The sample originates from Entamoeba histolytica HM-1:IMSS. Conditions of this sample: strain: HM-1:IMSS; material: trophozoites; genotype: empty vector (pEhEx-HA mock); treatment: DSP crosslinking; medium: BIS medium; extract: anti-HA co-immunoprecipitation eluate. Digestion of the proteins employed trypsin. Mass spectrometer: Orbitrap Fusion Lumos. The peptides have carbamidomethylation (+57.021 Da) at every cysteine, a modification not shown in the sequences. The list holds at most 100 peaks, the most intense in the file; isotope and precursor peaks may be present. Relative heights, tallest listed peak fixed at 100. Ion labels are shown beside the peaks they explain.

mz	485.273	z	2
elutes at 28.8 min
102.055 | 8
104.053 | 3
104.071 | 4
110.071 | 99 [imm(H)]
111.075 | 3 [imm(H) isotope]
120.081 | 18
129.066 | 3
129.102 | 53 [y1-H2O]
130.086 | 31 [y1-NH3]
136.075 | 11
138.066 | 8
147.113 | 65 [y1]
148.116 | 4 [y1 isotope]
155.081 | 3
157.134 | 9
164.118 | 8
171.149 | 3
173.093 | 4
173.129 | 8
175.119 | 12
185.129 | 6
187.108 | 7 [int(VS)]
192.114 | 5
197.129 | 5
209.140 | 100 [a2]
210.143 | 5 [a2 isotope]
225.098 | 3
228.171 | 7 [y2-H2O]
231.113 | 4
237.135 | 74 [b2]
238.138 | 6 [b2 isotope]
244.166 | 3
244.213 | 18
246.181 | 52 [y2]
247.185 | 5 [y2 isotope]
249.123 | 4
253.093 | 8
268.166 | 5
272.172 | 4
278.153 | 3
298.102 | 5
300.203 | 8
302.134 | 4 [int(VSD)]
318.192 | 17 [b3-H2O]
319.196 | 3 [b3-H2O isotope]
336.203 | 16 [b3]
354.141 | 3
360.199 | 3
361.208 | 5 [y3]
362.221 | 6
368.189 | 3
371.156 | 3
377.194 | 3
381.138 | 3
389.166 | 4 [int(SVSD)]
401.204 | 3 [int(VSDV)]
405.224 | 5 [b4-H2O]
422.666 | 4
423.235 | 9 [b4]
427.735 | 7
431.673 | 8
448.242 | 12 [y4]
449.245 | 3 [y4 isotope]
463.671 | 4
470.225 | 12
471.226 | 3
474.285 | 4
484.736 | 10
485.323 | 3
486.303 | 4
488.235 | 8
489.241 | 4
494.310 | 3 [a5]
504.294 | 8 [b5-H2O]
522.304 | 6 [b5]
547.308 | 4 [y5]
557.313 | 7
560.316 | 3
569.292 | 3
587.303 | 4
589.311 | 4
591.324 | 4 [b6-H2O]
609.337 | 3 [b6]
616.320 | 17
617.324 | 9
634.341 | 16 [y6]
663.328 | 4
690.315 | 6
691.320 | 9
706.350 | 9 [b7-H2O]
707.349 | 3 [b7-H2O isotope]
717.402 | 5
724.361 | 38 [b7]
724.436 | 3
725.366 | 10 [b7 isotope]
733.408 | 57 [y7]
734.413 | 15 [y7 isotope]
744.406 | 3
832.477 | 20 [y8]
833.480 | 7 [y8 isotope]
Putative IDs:
- HVVSVSDVK (confidence 99%)
Mods: none; Theoretical neutral mass: 968.5291 Da; Share of listed intensity explained: 69%; Bond coverage: 8 of 8; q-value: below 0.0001; Source protein: Ras-related protein Rab-7b (EHI_169280, A0A8U0WP57); Location: 136-144; Organism: Entamoeba histolytica; Residues the ladder does not order: none